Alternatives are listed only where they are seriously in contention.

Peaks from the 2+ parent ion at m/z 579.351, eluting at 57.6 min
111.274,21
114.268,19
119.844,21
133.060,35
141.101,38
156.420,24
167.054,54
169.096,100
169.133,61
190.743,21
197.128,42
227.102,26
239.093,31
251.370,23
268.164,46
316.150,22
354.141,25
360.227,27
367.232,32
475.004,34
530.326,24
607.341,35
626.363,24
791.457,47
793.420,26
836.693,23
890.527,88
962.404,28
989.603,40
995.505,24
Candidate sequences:
#1 APVVAIFVVDK | fairly confident, 90%
Calculated monoisotopic mass: 1156.6856 Da
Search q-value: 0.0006
Protein: Lethal(2) giant larvae protein homolog 1-like isoform X1 (LOC116296285, A0A6P8I5D4)
Position in protein: 761-771
Residues whose order the peaks leave open: A1-P2, A5-I6, F7-K11
Annotation:
607.341	y5
791.457	y7
890.527	y8
989.603	y9
169.096	b2
268.164	b3
367.232	b4
141.101	a2
169.133	int(PV-CO)
197.128	int(PV)
360.227	int(IFV)

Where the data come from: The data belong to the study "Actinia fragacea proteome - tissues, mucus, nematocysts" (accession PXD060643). Biological source: Actinia fragacea. Sample conditions: extract: SDT buffer protein extract, trypsin digest. The protein sample was treated with trypsin for digestion. Instrument = Q Exactive HF.